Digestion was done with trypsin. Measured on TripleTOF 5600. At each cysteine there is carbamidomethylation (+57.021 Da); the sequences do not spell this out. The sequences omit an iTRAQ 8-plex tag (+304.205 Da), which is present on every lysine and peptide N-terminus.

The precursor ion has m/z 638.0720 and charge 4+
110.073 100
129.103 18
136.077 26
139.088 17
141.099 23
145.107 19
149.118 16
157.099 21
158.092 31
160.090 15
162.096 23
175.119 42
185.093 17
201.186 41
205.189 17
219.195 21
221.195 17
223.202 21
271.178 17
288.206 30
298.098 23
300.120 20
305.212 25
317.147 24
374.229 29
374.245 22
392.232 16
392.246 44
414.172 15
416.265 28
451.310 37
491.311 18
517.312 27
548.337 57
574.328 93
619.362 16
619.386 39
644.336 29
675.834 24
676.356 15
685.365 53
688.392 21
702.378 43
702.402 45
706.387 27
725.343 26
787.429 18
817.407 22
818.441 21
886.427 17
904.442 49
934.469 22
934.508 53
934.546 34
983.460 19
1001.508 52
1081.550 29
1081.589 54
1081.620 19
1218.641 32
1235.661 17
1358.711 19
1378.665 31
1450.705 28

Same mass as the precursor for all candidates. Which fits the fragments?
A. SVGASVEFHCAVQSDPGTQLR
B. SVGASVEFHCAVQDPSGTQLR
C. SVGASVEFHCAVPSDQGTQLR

Option: C; peptide: SVGASVEFHCAVPSDQGTQLR. Matching the b and y ions to the spectrum gives 14 for A, 14 for B and 17 for C.

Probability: 99%
Interpreted peaks: 110.073 H immonium; 129.103 VG-CO internal; 157.099 VG internal; 158.092 y1-NH3; 175.119 y1; 185.093 PS internal; 271.178 y2-NH3; 288.206 y2; 298.098 HC internal; 300.120 PSD internal; 305.212 intact tag; 392.246 b1; 416.265 y3; 491.311 b2; 517.312 y4; 548.337 b3; 574.328 y5; 619.362 b4; 685.365 y6-NH3; 688.392 b5-H2O; 702.378 y6; 817.407 y7; 886.427 y8-H2O; 904.442 y8; 934.508 b7; 1001.508 y9; 1081.589 b8; 1218.641 b9; 1378.665 b10; 1450.705 y13-H2O